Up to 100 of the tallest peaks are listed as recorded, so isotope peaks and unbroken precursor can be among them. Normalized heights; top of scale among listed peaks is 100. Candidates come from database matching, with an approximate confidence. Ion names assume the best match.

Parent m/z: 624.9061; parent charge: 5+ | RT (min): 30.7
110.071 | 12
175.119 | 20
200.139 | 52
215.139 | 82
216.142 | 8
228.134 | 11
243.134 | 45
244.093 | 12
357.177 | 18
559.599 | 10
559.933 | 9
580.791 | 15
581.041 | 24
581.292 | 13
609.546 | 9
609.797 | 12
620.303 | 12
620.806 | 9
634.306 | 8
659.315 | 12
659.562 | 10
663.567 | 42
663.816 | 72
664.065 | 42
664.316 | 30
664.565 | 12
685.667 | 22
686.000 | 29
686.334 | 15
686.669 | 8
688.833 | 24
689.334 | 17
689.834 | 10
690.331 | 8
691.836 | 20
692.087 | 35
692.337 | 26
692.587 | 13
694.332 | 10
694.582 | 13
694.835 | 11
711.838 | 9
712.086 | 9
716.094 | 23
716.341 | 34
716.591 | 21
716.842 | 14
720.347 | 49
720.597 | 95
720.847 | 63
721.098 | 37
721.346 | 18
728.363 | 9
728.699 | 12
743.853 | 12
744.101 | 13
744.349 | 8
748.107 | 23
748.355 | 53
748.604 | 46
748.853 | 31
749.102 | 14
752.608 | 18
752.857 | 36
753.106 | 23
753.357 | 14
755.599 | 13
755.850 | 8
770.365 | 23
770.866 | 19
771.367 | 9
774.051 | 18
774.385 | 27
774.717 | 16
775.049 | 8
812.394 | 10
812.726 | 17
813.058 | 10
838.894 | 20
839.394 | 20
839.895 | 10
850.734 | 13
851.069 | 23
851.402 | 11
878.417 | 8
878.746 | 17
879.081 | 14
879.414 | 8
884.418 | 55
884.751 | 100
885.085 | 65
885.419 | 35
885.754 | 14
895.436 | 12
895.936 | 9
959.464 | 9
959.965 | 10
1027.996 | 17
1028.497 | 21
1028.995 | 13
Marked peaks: 884.751 (y20+++ iso1); 215.139 (a2); 885.085 (y20+++ iso2); 884.418 (y20+++); 243.134 (b2); 885.419 (y20+++ iso3); 716.341 (y5); 686.000 (y15+++ iso1); 774.385 (y17+++ iso1); 688.833 (y10++); 770.365 (y11++); 851.069 (y19+++ iso1); 685.667 (y15+++); 1028.497 (y15++ iso1); 175.119 (y1); 839.394 (y12++ iso1); 838.894 (y12++); 770.866 (y11++ iso1); 774.051 (y17+++); 357.177 (b3); 689.334 (y10++ iso1); 812.726 (y18+++ iso1); 1027.996 (y15++); 774.717 (y17+++ iso2); 686.334 (y15+++ iso2); 850.734 (y19+++); 1028.995 (y15++ iso2); 110.071 (H immonium); 895.436 (y13++); 728.699 (y16+++ iso1); 620.303 (y9++); 851.402 (y19+++ iso2); 959.965 (y14++ iso1); 559.599 (y12+++); 812.394 (y18+++); 813.058 (y18+++ iso2); 839.895 (y12++ iso2); 689.834 (y10++ iso2); 559.933 (y12+++ iso1); 771.367 (y11++ iso2); 728.363 (y16+++); 895.936 (y13++ iso1); 959.464 (y14++); 620.806 (y9++ iso1); 216.142 (a2 iso1); 775.049 (y17+++ iso3); 690.331 (y10++ iso3); 686.669 (y15+++ iso3)
Peptide call: LENITDDHKHQIHYHYGRFQEFHR, 99%
Elemental formula: C140H198N44O39
Calculated monoisotopic mass: 3119.4863 Da
Source protein: Interferon-induced protein with tetratricopeptide repeats 5 (IFIT5, Q13325)
Residues: 367-390
Order not fixed by the main ion series: L1-E2, Y16-F19, Q20-H23

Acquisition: This one is from Homo sapiens. Proteins were cut into peptides with trypsin. The data were collected using HCD fragmentation.